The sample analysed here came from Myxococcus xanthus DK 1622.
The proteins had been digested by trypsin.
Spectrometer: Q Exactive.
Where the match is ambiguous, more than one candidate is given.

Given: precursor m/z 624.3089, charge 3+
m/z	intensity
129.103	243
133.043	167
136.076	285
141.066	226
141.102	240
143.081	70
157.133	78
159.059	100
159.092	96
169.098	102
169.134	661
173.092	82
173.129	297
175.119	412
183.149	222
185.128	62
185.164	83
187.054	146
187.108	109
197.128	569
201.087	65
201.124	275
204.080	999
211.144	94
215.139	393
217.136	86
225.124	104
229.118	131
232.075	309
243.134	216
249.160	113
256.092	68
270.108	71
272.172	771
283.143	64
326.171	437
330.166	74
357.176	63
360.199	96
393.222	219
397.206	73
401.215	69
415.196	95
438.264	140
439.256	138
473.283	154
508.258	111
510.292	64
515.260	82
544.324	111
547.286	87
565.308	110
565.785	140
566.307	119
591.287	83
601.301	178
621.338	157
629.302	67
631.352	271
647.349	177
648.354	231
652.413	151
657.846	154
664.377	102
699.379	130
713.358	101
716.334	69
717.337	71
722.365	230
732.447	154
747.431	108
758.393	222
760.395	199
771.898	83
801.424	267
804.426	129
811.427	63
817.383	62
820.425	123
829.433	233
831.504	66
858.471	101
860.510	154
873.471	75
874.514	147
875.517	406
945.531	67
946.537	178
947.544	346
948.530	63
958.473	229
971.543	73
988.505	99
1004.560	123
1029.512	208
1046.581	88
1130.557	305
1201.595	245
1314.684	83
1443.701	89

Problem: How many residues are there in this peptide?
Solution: Its length is 17 residues.

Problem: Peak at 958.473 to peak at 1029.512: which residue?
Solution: The residue matching the gap of 71.039 is alanine (A), residue mass 71.037.

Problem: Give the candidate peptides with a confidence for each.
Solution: C[Carbamidomethyl]APVELATAEAHLDFAR
Chance of being right: 99%

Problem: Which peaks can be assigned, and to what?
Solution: {"a1": 133.043, "y1": 175.119, "a2": 204.080, "b2": 232.075, "internal PVE": 326.171, "y3": 393.222, "internal APVE": 397.206, "internal PVEL": 439.256, "internal PVELA": 510.292, "y9^2+": 515.260, "y15^3+": 547.286, "y10^2+": 565.785, "y11^2+": 601.301, "y5": 621.338, "y12^2+": 657.846, "y13-H2O^2+": 713.358, "y13^2+": 722.365, "y6": 758.393, "y14^2+": 771.898, "y7-H2O": 811.427, "y15^2+": 820.425, "y7": 829.433, "y8": 958.473, "y9": 1029.512, "y10": 1130.557, "y11": 1201.595, "y12": 1314.684}